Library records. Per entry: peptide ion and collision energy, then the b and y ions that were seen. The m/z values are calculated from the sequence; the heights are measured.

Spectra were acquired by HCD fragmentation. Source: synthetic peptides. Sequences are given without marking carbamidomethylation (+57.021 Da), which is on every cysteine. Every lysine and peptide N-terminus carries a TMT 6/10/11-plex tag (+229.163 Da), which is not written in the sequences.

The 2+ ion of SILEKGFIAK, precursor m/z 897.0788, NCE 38
317.202;81 [b(1)]
376.276;100 [y(1)]
430.286;80 [b(2)]
447.313;93 [y(2)]
543.370;57 [b(3)]
543.850;12 [b(6)^2]
560.397;40 [y(3)]
561.376;46 [y(6)^2]
617.384;35 [b(7)^2]
625.897;18 [y(7)^2]
672.413;59 [b(4)]
673.926;19 [b(8)^2]
682.439;24 [y(8)^2]
707.465;21 [y(4)]
709.445;18 [b(9)^2]
738.981;21 [y(9)^2]
764.487;78 [y(5)]
1029.671;38 [b(5)]
1086.692;24 [b(6)]
1121.745;30 [y(6)]
1233.761;40 [b(7)]
1250.787;18 [y(7)]
1346.845;30 [b(8)]
1363.871;17 [y(8)]
1417.882;20 [b(9)]
1476.955;10 [y(9)]

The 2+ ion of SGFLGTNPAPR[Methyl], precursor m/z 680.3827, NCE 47
189.135;42 [y(1)]
286.187;26 [y(2)]
317.202;34 [b(1)]
357.224;3 [y(3)]
374.224;54 [b(2)]
454.277;25 [y(4)]
521.292;100 [b(3)]
568.320;4 [y(5)]
634.376;38 [b(4)]
669.368;1 [y(6)]
691.398;39 [b(5)]
726.389;5 [y(7)]
792.445;20 [b(6)]
839.473;2 [y(8)]
906.488;32 [b(7)]
986.542;1 [y(9)]
1003.541;2 [b(8)]
1043.563;1 [y(10)]

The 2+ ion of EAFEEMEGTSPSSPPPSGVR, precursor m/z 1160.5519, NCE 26
175.119;17 [y(1)]
331.209;11 [y(3)]
359.213;30 [b(1)]
430.250;27 [b(2)]
577.318;25 [b(3)]
706.361;41 [b(4)]
709.399;100 [y(7)]
796.431;18 [y(8)]
835.404;54 [b(5)]
966.444;24 [b(6)]
980.516;67 [y(10)]
1067.548;28 [y(11)]
1095.487;45 [b(7)]
1225.617;58 [y(13)]
1253.556;19 [b(9)]
1340.588;26 [b(10)]
1354.660;19 [y(14)]
1485.700;12 [y(15)]
1611.705;19 [b(13)]

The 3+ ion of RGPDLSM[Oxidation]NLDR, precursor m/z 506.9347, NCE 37
175.119;38 [y(1)]
193.639;3 [b(1)^2]
222.150;4 [b(2)^2]
270.676;1 [b(3)^2]
290.146;3 [y(2)]
328.190;100 [b(4)^2]
384.732;4 [b(5)^2]
386.271;1 [b(1)]
403.230;4 [y(3)]
428.248;7 [b(6)^2]
501.766;2 [b(7)^2]
517.273;11 [y(4)]
558.787;5 [b(8)^2]
655.372;4 [b(4)]
664.308;3 [y(5)]
672.843;4 [b(10)^2]
855.489;1 [b(6)]
864.424;3 [y(7)]

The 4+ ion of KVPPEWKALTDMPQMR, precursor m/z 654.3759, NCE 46
175.119;75 [y(1)]
294.218;100 [b(1)^2]
306.159;6 [y(2)]
343.752;63 [b(2)^2]
392.278;7 [b(3)^2]
434.218;2 [y(3)]
496.239;2 [y(8)^2]
505.326;18 [b(5)^2]
518.332;10 [b(7)^3]
531.271;26 [y(4)]
542.011;8 [b(8)^3]
579.706;4 [b(9)^3]
587.428;51 [b(1)]
598.366;3 [b(6)^2]
613.388;1 [b(10)^3]
651.731;12 [b(11)^3]
662.311;86 [y(5)]
686.497;20 [b(2)]
710.386;4 [y(10)^2]
770.448;4 [b(14)^3]
777.338;7 [y(6)]
803.426;4 [y(11)^2]
878.386;7 [y(7)]
916.473;4 [y(13)^2]
965.000;4 [y(14)^2]
977.092;3 [b(11)^2]
991.470;6 [y(8)]
1009.645;3 [b(5)]
1062.507;9 [y(9)]
1195.724;2 [b(6)]

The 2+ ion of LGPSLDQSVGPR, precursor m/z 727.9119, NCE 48
175.119;39 [y(1)]
272.172;24 [y(2)]
329.193;35 [y(3)]
343.254;73 [b(1)]
400.276;53 [b(2)]
428.262;23 [y(4)]
515.294;18 [y(5)]
584.361;45 [b(4)]
643.352;100 [y(6)]
697.445;15 [b(5)]
758.379;7 [y(7)]
812.472;53 [b(6)]
871.463;3 [y(8)]
940.530;11 [b(7)]
958.495;4 [y(9)]
1027.562;5 [b(8)]
1055.548;6 [y(10)]
1112.569;13 [y(11)]